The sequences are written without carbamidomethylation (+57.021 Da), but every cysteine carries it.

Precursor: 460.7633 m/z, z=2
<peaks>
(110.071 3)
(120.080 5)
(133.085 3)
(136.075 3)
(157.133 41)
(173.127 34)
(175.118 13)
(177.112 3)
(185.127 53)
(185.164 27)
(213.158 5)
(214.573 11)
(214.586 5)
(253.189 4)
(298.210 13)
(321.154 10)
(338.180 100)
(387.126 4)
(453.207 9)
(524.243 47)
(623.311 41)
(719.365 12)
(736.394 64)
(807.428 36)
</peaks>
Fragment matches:
175.118 y1 +R
338.180 y2 +Y
453.207 y3 +D
524.243 y4 +A
623.311 y5 +V
736.394 y6 +L
807.428 y7 +A
185.127 b2 +LA
298.210 b3 +L
321.154 y2-NH3
719.365 y6-NH3
157.133 a2
185.164 int(LV-CO)
213.158 int(LV)
136.075 immonium Y
Assignment: LALVADYR
Estimated probability: 0.99
Mods: none | Matched intensity: 87% | Protein: ADAM 17-like protease (Tace, A0A2B4SEW7) | Location: 221-228 | Order not shown by the fragments: none

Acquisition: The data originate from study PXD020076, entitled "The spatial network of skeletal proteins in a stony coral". The sample was taken from Stylophora pistillata. Sample conditions: material: skeleton (cleaned skeletal powder); treatment: BS3 cross-linking; extract: EDTA-soluble skeletal organic matrix. The peptides result from digestion with trypsin. For these measurements the instrument was Q Exactive HF.